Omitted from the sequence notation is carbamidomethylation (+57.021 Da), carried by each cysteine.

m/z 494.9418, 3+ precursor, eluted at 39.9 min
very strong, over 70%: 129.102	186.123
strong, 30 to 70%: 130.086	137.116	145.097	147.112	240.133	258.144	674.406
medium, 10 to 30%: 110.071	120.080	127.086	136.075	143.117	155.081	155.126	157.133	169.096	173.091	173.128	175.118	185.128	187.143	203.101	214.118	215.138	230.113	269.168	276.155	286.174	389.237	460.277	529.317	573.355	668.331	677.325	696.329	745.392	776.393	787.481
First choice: ATEKQ[+0.9840]HITLALEK
Confidence: 99%
Alternatives: none found
PTMs: deamidation on Q5; Molecular formula: C65H111N17O22; Calculated mass: 1481.8090 Da; Mass error: -3.6 ppm; Cleavages seen: 8 of 12; Protein match: MICOS complex subunit MIC60 (IMMT, Q16891); Protein positions: 424-436; Organism: Homo sapiens
Explained peaks:
| m/z | ion |
|---|---|
| 129.102 | y1-H2O |
| 147.112 | y1 |
| 130.086 | y1-NH3 |
| 674.406 | y6 |
| 145.097 | a2 |
| 258.144 | y2-H2O |
| 696.329 | b6 |
| 173.091 | b2 |
| 276.155 | y2 |
| 286.174 | internal-TLA |
| 389.237 | y3 |
| 573.355 | y5 |
| 460.277 | y4 |
| 110.071 | imm(H) |
| 668.331 | a6 |
| 155.081 | b2-H2O |
| 787.481 | y7 |

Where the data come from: The sample under study is from Homo sapiens. The study searches for proteins that interact with the NADPH oxidase NOX4, which sits in the endoplasmic reticulum. HEK293 cells with and without stable NOX4 overexpression were SILAC-labelled, NOX4 was immunoprecipitated, and heavy and light precipitates were combined. Five experiments were run with forward and reverse label swaps, each gel lane cut into 8 slices. Digitonin lysis or membrane solubilisation, anti-NOX4 co-immunoprecipitation on magnetic protein G beads, light/heavy samples combined, SDS-PAGE cut into 8 slices, in-gel trypsin digest; nanoLC C18, Q Exactive Plus, positive mode DDA Top10 HCD. The peptides come from proteins digested with trypsin. Fragmentation was carried out by HCD.